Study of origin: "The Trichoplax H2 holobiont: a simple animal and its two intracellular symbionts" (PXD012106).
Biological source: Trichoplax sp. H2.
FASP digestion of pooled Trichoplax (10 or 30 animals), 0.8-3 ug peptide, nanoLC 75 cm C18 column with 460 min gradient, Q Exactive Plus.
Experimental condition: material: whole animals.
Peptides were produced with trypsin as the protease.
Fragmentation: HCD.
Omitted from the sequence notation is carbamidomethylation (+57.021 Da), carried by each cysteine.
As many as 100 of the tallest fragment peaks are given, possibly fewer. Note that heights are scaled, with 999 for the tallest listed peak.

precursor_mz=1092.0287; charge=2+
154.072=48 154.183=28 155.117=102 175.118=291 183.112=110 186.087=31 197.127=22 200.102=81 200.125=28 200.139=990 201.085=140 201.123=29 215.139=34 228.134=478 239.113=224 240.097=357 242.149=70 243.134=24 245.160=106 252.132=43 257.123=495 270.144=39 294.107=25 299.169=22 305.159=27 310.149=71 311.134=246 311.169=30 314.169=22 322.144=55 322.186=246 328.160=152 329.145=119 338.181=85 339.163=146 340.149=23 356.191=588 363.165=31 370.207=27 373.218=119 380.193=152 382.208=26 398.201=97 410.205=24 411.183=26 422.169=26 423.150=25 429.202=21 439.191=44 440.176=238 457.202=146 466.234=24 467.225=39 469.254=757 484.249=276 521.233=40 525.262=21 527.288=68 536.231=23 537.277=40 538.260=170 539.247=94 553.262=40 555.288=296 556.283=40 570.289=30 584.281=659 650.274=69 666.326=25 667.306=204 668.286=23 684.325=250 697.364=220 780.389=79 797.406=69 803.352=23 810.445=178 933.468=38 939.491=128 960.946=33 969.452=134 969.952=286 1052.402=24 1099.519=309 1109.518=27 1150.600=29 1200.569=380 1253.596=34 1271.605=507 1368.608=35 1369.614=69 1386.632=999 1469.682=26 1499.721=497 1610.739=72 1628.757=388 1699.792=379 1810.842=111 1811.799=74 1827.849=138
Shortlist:
#1 NIQQAEIDATCELIDFFR	99%
Mods: only the fixed ones | Chemical formula: C95H147N25O32S | Explained intensity: 80% | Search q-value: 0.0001 | Source protein: Multifunctional fusion protein (TRIADDRAFT_26837, B3S075) | Observed mass: 2182.043 Da | Order taken from the database: N1-I2
What each peak is:
175.12  y1
200.10  int QA
200.14  a2
201.09  int AE
215.14  int EI-CO
228.13  b2
242.15  int IQ
243.13  int EI
257.12  int QQ
305.16  y2-NH3
311.13  int QAE-H2O
314.17  int AEI
322.19  y2
328.16  int QQA
329.15  int QAE
338.18  b3-H2O
339.16  b3-NH3
356.19  b3
370.21  int IQQ
457.20  int QQAE
466.23  b4-H2O
467.23  b4-NH3
469.25  y3
484.25  b4
527.29  a5
537.28  b5-H2O
538.26  b5-NH3
555.29  b5
584.28  y4
667.31  b6-NH3
684.33  b6
697.36  y5
780.39  b7-NH3
797.41  b7
810.45  y6
939.49  y7
969.45  y16-H2O^2
969.95  y16-NH3^2
1099.52  y8
1200.57  y9
1253.60  y10-H2O
1271.61  y10
1369.61  y11-NH3
1386.63  y11
1499.72  y12
1610.74  y13-H2O
1628.76  y13
1699.79  y14
1827.85  y15